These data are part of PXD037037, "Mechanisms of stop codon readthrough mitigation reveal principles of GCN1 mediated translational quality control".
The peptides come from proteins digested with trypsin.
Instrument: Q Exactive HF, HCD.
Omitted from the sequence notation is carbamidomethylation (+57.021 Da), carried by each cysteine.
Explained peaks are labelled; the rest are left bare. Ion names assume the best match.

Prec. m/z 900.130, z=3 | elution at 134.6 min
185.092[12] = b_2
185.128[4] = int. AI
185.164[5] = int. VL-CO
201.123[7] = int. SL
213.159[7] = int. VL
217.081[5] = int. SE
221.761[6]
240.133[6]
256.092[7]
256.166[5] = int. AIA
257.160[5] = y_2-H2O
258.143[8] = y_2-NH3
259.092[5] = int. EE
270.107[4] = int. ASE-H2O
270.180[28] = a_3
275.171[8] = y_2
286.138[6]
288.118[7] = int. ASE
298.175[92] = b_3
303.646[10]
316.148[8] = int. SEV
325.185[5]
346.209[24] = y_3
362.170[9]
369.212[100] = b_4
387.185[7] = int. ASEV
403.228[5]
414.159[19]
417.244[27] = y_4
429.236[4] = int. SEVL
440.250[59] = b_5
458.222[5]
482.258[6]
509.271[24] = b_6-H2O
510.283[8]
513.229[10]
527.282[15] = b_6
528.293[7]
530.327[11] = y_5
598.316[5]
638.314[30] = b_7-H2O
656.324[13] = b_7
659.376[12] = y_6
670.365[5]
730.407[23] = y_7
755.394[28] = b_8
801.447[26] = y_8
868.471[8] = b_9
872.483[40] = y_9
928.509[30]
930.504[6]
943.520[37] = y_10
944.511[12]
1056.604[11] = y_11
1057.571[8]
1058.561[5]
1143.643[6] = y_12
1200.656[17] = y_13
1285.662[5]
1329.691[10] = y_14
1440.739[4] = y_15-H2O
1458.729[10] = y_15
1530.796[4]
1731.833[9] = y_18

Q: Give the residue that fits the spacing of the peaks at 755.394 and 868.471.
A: gap=113.077; residue=leucine or isoleucine (L/I); residue mass=113.084

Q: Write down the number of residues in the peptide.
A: Peptide length = 28 residues.

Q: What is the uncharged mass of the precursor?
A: Mass (neutral) 2697.368 Da, computed as (m/z − 1.00728) × 3.

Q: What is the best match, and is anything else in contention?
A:
- (ac)-AAIAASEVLVDSAEEGSLAAAAELAAQK: 99%